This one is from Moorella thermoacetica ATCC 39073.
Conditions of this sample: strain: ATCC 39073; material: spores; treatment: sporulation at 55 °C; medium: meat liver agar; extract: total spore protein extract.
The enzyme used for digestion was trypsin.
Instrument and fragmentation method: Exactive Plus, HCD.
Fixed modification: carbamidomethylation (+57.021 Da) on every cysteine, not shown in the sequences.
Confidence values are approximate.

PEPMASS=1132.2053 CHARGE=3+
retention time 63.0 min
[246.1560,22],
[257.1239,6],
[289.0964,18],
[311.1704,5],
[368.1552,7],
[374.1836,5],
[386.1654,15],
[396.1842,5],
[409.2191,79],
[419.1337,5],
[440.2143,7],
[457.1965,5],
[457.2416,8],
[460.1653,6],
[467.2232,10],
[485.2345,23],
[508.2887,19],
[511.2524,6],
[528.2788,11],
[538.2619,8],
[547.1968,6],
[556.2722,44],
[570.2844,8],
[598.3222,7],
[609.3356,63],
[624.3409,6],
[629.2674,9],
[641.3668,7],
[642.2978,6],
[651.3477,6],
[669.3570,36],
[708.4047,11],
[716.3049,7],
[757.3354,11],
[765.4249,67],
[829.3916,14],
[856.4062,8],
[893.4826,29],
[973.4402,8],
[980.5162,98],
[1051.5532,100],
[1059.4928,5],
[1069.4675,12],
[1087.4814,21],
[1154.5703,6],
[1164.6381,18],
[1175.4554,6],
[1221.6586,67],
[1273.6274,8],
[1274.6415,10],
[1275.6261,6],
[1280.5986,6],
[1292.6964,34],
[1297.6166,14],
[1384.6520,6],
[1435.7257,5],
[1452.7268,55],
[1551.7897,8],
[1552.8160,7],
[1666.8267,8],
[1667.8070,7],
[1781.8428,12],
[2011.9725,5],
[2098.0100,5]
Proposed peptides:
1. AGGAEVAICGSNPLSTQDDVCAGLASQGVTVYAR	high, 99%
Bonds covered: 26 of 33
Peak identities:
[246.1560,22] = y2,
[257.1239,6] = b4,
[289.0964,18] = CAG internal,
[311.1704,5] = unknown,
[368.1552,7] = b5-H2O,
[374.1836,5] = unknown,
[386.1654,15] = b5,
[396.1842,5] = unknown,
[409.2191,79] = y3,
[419.1337,5] = CGSN internal,
[440.2143,7] = unknown,
[457.1965,5] = unknown,
[457.2416,8] = a6,
[460.1653,6] = TQDD internal,
[467.2232,10] = b6-H2O,
[485.2345,23] = b6,
[508.2887,19] = y4,
[511.2524,6] = unknown,
[528.2788,11] = a7,
[538.2619,8] = b7-H2O,
[547.1968,6] = unknown,
[556.2722,44] = b7,
[570.2844,8] = unknown,
[598.3222,7] = unknown,
[609.3356,63] = y5,
[624.3409,6] = unknown,
[629.2674,9] = unknown,
[641.3668,7] = unknown,
[642.2978,6] = unknown,
[651.3477,6] = b8-H2O,
[669.3570,36] = b8,
[708.4047,11] = y6,
[716.3049,7] = unknown,
[757.3354,11] = unknown,
[765.4249,67] = y7,
[829.3916,14] = b9,
[856.4062,8] = unknown,
[893.4826,29] = y8,
[973.4402,8] = b11,
[980.5162,98] = y9,
[1051.5532,100] = y10,
[1059.4928,5] = a12,
[1069.4675,12] = b12-H2O,
[1087.4814,21] = b12,
[1154.5703,6] = y22++,
[1164.6381,18] = y11,
[1175.4554,6] = unknown,
[1221.6586,67] = y12,
[1273.6274,8] = unknown,
[1274.6415,10] = unknown,
[1275.6261,6] = unknown,
[1280.5986,6] = b14-NH3,
[1292.6964,34] = y13,
[1297.6166,14] = b14,
[1384.6520,6] = b15,
[1435.7257,5] = unknown,
[1452.7268,55] = y14,
[1551.7897,8] = y15,
[1552.8160,7] = unknown,
[1666.8267,8] = y16,
[1667.8070,7] = unknown,
[1781.8428,12] = y17,
[2011.9725,5] = unknown,
[2098.0100,5] = unknown